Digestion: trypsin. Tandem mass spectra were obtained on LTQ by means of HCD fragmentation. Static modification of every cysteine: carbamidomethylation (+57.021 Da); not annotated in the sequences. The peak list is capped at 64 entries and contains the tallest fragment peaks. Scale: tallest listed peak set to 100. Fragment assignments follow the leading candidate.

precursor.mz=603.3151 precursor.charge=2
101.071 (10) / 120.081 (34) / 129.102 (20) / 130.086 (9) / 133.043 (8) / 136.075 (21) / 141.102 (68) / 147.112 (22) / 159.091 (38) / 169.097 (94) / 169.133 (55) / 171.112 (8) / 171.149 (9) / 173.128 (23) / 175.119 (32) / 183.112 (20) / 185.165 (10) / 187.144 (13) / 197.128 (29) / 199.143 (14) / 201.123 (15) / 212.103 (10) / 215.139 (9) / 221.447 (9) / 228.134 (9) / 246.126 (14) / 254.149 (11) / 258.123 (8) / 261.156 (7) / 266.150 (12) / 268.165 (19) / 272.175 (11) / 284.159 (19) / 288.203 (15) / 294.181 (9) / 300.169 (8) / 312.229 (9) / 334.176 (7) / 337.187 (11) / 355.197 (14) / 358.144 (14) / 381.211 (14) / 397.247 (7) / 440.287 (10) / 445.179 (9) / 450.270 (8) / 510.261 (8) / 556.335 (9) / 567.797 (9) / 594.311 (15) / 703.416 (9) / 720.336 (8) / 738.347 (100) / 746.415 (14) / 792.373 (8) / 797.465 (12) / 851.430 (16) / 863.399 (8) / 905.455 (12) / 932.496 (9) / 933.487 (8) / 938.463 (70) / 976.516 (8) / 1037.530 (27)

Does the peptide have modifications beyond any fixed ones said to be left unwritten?
No, there is none to report.

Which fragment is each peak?
147.112 y1; 294.181 y2; 381.211 y3; 738.347 y6; 851.430 y7; 938.463 y8; 1037.530 y9; 567.797 y10++; 169.097 b2; 268.165 b3; 355.197 b4; 129.102 y1-H2O; 130.086 y1-NH3; 720.336 y6-H2O; 337.187 b4-H2O; 450.270 b5-H2O; 141.102 a2; 594.311 precursor-H2O++; 169.133 PV-CO internal; 173.128 SL-CO internal; 183.112 SL-H2O internal; 197.128 PV internal; 201.123 SL internal; 266.150 PVS-H2O internal; 284.159 PVS internal; 358.144 PME internal; 397.247 PVSL internal; 120.081 Imm-F

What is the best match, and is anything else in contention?
1) APVSLPMESFK 0.99

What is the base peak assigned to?
m/z 738.347 = y6; the last 6 residues (PMESFK), charge 1+.